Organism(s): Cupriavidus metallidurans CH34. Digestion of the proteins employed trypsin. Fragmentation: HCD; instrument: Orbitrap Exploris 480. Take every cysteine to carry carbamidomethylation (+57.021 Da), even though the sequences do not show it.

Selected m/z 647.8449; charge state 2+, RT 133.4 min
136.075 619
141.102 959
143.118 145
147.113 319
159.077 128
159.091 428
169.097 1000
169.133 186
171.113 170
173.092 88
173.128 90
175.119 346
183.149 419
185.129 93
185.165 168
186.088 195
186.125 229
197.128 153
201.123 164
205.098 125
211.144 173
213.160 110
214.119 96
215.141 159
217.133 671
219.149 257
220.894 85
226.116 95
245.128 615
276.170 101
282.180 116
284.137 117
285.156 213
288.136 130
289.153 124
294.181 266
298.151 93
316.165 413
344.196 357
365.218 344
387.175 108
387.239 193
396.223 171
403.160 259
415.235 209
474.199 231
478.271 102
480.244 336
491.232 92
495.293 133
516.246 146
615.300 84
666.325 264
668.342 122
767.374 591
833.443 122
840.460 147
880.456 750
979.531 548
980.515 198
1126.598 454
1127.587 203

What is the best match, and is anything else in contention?
1) APFVLTWDAFK (0.99)

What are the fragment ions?
- 141.10: a2
- 147.11: y1
- 159.09: Imm-W
- 169.10: b2
- 185.17: internal-VL-CO
- 197.13: internal-LT-H2O
- 213.16: internal-VL
- 215.14: internal-LT
- 217.13: internal-PF-CO
- 245.13: internal-PF
- 276.17: y2-H2O
- 288.14: internal-TW
- 294.18: y2
- 298.15: b3-H2O
- 316.17: b3
- 344.20: internal-PFV
- 365.22: y3
- 387.24: a4
- 403.16: internal-TWD
- 415.24: b4
- 474.20: internal-TWDA
- 480.24: y4
- 516.25: internal-LTWD
- 666.33: y5
- 767.37: y6
- 880.46: y7
- 979.53: y8
- 1126.60: y9

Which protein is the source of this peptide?
Putative glutamate--cysteine ligase 2 (Rmet_3485, Q1LHL9), residues 195 to 205.

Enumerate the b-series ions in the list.
b2, b3 and b4.